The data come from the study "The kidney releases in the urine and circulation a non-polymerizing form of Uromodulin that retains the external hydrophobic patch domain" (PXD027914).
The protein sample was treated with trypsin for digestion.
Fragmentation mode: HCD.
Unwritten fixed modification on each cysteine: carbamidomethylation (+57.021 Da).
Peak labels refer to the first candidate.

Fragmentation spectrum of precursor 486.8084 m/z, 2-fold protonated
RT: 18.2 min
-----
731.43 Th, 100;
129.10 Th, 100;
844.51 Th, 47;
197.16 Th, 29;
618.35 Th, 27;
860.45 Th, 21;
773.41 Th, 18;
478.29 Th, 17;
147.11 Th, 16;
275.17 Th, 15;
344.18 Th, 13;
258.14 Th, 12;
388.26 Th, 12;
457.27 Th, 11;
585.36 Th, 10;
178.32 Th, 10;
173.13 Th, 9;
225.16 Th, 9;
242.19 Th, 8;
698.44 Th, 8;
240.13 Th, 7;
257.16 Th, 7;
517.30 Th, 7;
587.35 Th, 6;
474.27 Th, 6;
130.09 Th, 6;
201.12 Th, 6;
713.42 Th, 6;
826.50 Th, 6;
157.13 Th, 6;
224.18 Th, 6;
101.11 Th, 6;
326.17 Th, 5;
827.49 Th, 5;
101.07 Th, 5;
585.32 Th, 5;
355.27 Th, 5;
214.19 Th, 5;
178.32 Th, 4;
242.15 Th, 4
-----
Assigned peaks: 147.11 (y1 +K) | 275.17 (y2 +Q) | 388.26 (y3 +L) | 517.30 (y4 +E) | 618.35 (y5 +T) | 731.43 (y6 +L) | 844.51 (y7 +L) | 242.19 (b2 +KL) | 355.27 (b3 +L) | 585.36 (b5 +TE) | 698.44 (b6 +L) | 826.50 (b7 +Q) | 129.10 (y1-18) | 130.09 (y1-17) | 257.16 (y2-18) | 258.14 (y2-17) | 713.42 (y6-18) | 827.49 (y7-17) | 224.18 (b2-18) | 225.16 (b2-17) | 101.11 (a1) | 214.19 (a2) | 478.29 (prec-17^2) | 242.15 (LQ internal) | 326.17 (LTE-18 internal) | 344.18 (LTE internal) | 457.27 (LLTE internal) | 101.07 (immonium Q)
Shortlist:
1. KLLTELQK, weak, 50%
2. KILTELQK, weak, 50%
The I/L forms fit the peaks equally well.